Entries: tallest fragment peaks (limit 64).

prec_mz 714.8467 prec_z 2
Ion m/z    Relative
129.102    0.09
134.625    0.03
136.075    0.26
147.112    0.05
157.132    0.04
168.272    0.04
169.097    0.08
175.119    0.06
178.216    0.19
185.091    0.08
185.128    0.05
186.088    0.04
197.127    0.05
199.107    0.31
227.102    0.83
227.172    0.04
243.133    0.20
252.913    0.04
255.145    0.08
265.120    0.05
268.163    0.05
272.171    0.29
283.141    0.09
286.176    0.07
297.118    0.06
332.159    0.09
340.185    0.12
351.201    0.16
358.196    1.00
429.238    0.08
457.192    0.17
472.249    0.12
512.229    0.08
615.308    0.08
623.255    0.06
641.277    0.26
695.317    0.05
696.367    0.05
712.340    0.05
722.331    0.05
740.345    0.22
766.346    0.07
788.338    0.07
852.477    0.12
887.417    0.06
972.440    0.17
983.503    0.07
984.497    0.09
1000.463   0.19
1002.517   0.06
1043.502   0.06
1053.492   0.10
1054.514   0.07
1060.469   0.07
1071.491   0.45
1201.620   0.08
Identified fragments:
m/z 358.196: y3
m/z 429.238: y4
m/z 197.127: b2
m/z 740.345: b7
m/z 1000.463: b9
m/z 1071.491: b10
m/z 243.133: y2-H2O
m/z 340.185: y3-H2O
m/z 722.331: b7-H2O
m/z 1053.492: b10-H2O
m/z 1043.502: a10
m/z 332.159: int PYA
m/z 457.192: int PTEE
m/z 641.277: int PSPTEE
m/z 136.075: imm(Y)
Possible sequences: {"VPSPTEEPYAPEL": 0.90}
Mods: none
Calculated monoisotopic mass: 1427.6820 Da
Cleavages seen: 4 of 12
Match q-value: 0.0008
Source protein: Molybdate-anion transporter (MFSD5, Q6N075)
Location: 438-450
Species: Homo sapiens
Order taken from the database: V1-P2, S3-E7, P8-Y9, P11-L13

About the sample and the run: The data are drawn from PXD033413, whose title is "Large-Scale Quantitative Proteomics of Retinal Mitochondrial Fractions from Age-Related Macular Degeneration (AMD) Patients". This one is from Homo sapiens. Conditions of this sample: material: retinal pigment epithelium, organelle-enriched fraction; clinical group: early AMD (Minnesota Grading System stage 2). The proteins were cleaved with trypsin. Instrument of acquisition: Orbitrap Fusion Lumos.